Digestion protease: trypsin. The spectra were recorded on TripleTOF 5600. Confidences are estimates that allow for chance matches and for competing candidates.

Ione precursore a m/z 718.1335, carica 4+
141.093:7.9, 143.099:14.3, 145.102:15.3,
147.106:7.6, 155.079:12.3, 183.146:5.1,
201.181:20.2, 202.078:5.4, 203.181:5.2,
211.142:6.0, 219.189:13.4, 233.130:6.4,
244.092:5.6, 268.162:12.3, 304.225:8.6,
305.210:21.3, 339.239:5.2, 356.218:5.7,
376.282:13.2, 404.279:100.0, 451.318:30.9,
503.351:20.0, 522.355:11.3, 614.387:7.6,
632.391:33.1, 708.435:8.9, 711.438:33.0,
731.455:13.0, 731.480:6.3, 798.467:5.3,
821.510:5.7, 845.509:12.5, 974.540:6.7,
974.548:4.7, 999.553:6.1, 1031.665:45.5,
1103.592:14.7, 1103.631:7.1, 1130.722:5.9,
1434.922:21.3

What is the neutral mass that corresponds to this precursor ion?
Neutral mass: 2868.505 Da; formula: (m/z − 1.00728) × 4.

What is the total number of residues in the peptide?
21 amino acid residues.

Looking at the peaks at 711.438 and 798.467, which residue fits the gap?
Gap of 87.029 observed, consistent with residue mass 87.032 for serine (S).

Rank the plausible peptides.
(itraq8)-VVEVNEELNSSPGLVNSSPYK(itraq8) (firm, 99%)

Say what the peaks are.
244.092 [internal-NE], 356.218 [y3^2], 376.282 [a1], 404.279 [b1], 451.318 [y1], 503.351 [b2], 614.387 [y2], 632.391 [b3], 711.438 [y3], 731.455 [b4], 798.467 [y4], 845.509 [b5], 974.548 [b6], 999.553 [y6], 1103.592 [b7]

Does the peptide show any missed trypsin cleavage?
Missed sites: 0.

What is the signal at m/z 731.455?
Peak at m/z 731.455, assigned b4: the first 4 residues (VVEV), charge 1+.